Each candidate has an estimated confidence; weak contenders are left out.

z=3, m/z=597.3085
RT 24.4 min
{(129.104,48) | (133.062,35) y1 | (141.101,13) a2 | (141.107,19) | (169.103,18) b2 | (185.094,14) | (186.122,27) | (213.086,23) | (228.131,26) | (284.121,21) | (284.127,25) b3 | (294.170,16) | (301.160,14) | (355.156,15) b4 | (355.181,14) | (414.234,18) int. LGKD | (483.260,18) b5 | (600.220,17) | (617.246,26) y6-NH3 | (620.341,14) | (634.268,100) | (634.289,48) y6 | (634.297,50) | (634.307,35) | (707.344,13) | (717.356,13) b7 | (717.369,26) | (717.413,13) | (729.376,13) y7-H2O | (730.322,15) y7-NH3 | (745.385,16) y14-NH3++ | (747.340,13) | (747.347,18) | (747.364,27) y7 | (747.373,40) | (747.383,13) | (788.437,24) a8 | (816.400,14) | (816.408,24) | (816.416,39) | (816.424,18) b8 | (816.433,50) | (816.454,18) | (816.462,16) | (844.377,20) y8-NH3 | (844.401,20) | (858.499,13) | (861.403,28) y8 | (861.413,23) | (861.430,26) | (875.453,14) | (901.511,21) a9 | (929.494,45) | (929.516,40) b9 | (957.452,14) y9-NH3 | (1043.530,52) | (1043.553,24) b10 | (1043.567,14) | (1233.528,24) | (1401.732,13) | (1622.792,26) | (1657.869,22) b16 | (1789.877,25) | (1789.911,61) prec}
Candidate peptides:
* APDAKSFVLNLGKDSNN	0.99
Modifications: none
Chemical formula: C77H124N22O27
Theoretical neutral mass: 1788.9006 Da
Bond coverage: 10 of 16
Protein: Galectin-1 (LGALS1, P09382)
Position in protein: 25-41
Species: Homo sapiens
Precursor neutral mass: 1788.904 Da

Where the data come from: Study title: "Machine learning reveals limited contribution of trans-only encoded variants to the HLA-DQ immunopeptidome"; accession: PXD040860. The sample material stems from Homo sapiens. HLA-DQ-bound peptides were purified with an HLA-DQ-specific antibody from 16 HLA-homozygous B lymphoblastoid cell lines covering 14 frequent HLA-DQ molecules. The data were used to train and evaluate a peptide presentation predictor and to test whether trans-only HLA-DQ alpha/beta variants contribute to the HLA-DQ immunopeptidome. Each cell line's eluate was fractionated by reversed-phase HPLC, and each fraction was run separately. Recorded for this sample: run type: fraction series; strain: IHW09100; material: HLA-homozygous B lymphoblastoid cells; medium: RPMI with 15% fetal bovine serum and sodium pyruvate; extract: HLA-DQ-bound peptides (SPVL3 antibody affinity eluate); fraction: RP-HPLC fraction 21. Proteolytic digestion was not part of the sample preparation. Data were collected on TripleTOF 5600.